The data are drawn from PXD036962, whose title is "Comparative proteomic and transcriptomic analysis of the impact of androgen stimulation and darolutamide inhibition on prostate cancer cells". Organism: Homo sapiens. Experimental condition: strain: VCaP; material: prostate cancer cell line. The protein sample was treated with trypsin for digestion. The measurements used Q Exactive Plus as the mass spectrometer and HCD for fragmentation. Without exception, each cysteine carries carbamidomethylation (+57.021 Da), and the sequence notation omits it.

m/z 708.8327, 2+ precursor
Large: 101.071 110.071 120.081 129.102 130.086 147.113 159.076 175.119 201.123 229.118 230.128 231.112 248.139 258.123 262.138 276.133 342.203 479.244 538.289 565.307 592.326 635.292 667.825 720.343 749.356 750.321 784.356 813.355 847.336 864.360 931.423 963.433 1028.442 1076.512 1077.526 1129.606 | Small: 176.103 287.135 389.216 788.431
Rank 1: QFLSQFEM[Oxidation]QSR, very likely
PTMs: oxidation on M8
Monoisotopic mass: 1415.6503 Da
Mass error: +0.4 ppm
Explained intensity: 30%
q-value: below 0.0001
Source protein: Cleavage and polyadenylation specificity factor subunit 6 (CPSF6, Q16630)
Taxon: Homo sapiens
Order not shown by the fragments: Q1-F2, S4-Q5, F6-S10
Matched peaks: 175.119 y1+, 813.355 y6+, 1028.442 y8+, 276.133 b2+, 389.216 b3+, 749.356 y6-CH4SO+, 1077.526 y9-CH4SO+, 258.123 b2-H2O+, 101.071 a1+, 248.139 a2+, 120.081 immonium F